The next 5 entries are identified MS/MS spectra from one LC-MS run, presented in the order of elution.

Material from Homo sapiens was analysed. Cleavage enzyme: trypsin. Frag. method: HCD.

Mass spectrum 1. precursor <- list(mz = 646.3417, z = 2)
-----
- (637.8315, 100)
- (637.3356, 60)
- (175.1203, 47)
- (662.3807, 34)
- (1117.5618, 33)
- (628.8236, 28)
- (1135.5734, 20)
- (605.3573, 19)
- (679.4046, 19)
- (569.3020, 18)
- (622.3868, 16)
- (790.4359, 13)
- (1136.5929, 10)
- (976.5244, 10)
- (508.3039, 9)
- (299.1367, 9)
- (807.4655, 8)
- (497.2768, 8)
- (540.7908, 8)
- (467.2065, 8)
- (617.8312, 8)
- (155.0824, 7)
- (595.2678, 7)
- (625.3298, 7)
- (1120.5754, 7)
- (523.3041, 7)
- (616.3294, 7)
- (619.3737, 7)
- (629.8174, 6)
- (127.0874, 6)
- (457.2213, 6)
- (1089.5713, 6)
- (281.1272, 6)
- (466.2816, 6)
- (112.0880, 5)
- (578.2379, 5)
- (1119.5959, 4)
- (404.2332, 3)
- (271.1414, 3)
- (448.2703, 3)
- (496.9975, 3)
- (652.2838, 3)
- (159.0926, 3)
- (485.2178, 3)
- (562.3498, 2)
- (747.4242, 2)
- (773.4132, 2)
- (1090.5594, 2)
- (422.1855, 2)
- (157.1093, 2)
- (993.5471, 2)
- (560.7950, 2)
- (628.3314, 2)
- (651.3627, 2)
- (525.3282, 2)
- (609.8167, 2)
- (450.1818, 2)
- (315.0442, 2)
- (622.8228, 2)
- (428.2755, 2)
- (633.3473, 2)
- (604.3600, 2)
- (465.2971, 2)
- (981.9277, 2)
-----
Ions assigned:
175.12,y(1)
428.28,y(3)
525.33,y(4)
622.39,y(5)
679.40,y(6)
807.47,y(7)
404.23,y(7)++
993.55,y(8)
497.28,y(8)++
540.79,y(9)++
569.30,y(10)++
617.83,y(11)++
155.08,b(2)
299.14,b(4)
485.22,b(5)
1117.56,b(11)
157.11,y(1)-H2O
508.30,y(4)-NH3
605.36,y(5)-NH3
662.38,y(6)-NH3
790.44,y(7)-NH3
976.52,y(8)-NH3
1119.60,y(10)-H2O
1120.58,y(10)-NH3
560.80,y(10)-NH3++
281.13,b(4)-H2O
467.21,b(5)-H2O
595.27,b(6)-H2O
652.28,b(7)-H2O
127.09,a(2)
271.14,a(4)
457.22,a(5)
1089.57,a(11)
637.34,parent-H2O++
637.83,parent-NH3++
448.27,int PPPR
112.09,imm. R-NH3
159.09,imm. W
Candidate peptides:
  GPGSWQGPPPRR | 99%

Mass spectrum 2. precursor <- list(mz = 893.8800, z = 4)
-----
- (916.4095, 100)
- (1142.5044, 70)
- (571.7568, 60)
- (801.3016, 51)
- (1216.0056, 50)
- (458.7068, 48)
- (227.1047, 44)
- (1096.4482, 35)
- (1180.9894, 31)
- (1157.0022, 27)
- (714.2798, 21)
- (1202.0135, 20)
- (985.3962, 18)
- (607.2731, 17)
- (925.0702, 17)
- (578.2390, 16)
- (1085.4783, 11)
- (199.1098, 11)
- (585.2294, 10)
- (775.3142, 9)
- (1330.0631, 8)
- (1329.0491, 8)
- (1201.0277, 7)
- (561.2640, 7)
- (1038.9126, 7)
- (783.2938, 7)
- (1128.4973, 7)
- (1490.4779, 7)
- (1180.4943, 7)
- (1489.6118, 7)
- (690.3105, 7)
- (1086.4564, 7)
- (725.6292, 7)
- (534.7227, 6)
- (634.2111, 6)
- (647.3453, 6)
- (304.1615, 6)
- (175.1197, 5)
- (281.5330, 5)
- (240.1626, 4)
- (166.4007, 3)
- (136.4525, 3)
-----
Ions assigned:
175.12,y(1)
304.16,y(2)
561.26,y(4)
690.31,y(5)
916.41,y(7)
458.71,y(7)++
1142.50,y(9)
571.76,y(9)++
607.27,y(10)++
1128.50,y(20)++
1157.00,y(21)++
585.23,b(5)
714.28,b(6)
801.30,b(7)
985.40,b(9)
1086.46,b(10)
1038.91,b(20)++
1096.45,b(21)++
1180.49,b(23)++
1216.01,b(24)++
1329.05,b(26)++
783.29,b(7)-H2O
534.72,b(10)-H2O++
578.24,b(11)-H2O++
199.11,int PE-CO
227.10,int PE
Candidate peptides:
  (-17.03)-QRSDDESPSTSSGSSDADQRDPAAPEPEEQEER | 90%

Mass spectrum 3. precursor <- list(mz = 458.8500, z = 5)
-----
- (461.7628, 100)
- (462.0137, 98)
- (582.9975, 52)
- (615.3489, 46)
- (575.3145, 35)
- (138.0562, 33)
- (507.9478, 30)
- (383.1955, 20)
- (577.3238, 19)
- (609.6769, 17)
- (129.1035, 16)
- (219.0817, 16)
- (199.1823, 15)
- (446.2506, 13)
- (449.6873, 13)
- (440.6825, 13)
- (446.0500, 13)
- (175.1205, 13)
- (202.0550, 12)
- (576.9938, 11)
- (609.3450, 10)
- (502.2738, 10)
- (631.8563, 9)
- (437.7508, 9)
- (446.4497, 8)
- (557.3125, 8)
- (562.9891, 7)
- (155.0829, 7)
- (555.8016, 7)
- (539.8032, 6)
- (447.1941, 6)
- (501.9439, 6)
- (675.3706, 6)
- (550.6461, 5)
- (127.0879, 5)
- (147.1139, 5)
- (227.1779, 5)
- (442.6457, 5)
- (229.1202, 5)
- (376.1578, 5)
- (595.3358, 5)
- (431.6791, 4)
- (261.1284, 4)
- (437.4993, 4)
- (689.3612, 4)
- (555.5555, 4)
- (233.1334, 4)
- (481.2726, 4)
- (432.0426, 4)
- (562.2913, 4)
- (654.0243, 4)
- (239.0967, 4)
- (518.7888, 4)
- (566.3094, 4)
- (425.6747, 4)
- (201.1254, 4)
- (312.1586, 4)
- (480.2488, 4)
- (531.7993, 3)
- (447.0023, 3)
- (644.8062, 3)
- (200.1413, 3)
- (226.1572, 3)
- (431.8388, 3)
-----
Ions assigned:
175.12,y(1)
507.95,y(12)+++
550.65,y(13)+++
583.00,y(14)+++
615.35,y(15)+++
219.08,b(2)
447.19,b(4)
155.08,b(2)-CH4SO
383.20,b(4)-CH4SO
480.25,b(5)-CH4SO
446.05,parent-CH4SO^5
376.16,int M(+15.99)LD
446.25,parent-CH4SO^5 isotope
446.45,parent-CH4SO^5 2nd isotope
Candidate peptides:
  AM(+15.99)LDPPKPSRGPWRQPERR | 90%

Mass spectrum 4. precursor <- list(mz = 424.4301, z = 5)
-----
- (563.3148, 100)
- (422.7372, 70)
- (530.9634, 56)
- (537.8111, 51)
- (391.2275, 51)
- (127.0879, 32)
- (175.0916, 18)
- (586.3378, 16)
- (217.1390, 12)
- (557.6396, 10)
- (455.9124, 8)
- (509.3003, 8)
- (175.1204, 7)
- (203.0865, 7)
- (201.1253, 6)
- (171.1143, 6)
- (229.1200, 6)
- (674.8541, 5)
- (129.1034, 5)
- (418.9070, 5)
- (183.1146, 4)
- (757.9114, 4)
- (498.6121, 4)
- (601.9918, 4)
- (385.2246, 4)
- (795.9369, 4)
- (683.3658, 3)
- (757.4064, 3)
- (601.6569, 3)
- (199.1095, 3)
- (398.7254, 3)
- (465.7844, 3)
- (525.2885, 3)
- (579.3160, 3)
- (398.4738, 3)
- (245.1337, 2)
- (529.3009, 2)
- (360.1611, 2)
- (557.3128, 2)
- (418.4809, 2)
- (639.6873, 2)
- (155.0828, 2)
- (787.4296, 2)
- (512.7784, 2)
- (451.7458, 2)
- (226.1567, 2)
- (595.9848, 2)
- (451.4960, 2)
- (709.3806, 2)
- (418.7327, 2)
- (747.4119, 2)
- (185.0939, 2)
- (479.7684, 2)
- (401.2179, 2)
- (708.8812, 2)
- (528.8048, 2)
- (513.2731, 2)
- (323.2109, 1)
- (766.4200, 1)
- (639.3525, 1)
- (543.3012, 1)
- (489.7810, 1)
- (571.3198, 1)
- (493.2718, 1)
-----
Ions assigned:
175.12,y(1)
401.22,y(3)
513.27,y(8)++
683.37,y(11)++
455.91,y(11)+++
747.41,y(12)++
498.61,y(12)+++
795.94,y(13)++
530.96,y(13)+++
563.31,y(14)+++
601.66,y(15)+++
639.35,y(16)+++
203.09,b(2)
674.85,y(11)-NH3++
787.43,y(13)-NH3++
175.09,a(2)
323.21,int PPK
360.16,int MLD
601.99,y(15)+++ isotope
639.69,y(16)+++ isotope
Candidate peptides:
  AMLDPPKPSRGPWRQPER | 99%

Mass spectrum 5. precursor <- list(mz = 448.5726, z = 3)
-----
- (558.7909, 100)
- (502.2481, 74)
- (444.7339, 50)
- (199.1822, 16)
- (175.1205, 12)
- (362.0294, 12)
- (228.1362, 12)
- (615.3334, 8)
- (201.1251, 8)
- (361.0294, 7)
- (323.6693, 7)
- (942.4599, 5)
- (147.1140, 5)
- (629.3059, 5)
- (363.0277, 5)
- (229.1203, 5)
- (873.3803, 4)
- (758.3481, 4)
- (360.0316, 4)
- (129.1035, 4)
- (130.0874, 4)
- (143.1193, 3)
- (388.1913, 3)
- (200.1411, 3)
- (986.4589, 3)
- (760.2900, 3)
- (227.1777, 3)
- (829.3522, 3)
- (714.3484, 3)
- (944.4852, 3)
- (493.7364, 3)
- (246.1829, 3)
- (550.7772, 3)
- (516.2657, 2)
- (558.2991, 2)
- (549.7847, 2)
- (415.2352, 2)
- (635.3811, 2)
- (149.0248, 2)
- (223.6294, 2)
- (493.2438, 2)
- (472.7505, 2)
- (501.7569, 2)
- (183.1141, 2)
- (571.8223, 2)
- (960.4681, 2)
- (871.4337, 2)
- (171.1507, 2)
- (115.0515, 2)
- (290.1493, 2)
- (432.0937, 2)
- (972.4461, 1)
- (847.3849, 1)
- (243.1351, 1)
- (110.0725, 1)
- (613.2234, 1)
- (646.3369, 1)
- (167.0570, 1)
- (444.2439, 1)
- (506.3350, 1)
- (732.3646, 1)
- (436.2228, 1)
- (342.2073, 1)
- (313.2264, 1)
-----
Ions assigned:
175.12,y(1)
290.15,y(2)
223.63,y(3)++
646.34,y(5)
323.67,y(5)++
388.19,y(6)++
444.73,y(7)++
502.25,y(8)++
558.79,y(9)++
615.33,y(10)++
115.05,b(2)
228.14,b(3)
629.31,y(5)-NH3
758.35,y(6)-NH3
871.43,y(7)-NH3
436.22,y(7)-NH3++
986.46,y(8)-NH3
493.24,y(8)-H2O++
493.74,y(8)-NH3++
549.78,y(9)-H2O++
200.14,a(3)
199.18,int II-CO
201.13,int ID-CO
227.18,int II
229.12,int ID
243.14,int LE
342.21,int IID
Candidate peptides:
  GGIIDLEAERN(+0.98)R | 99%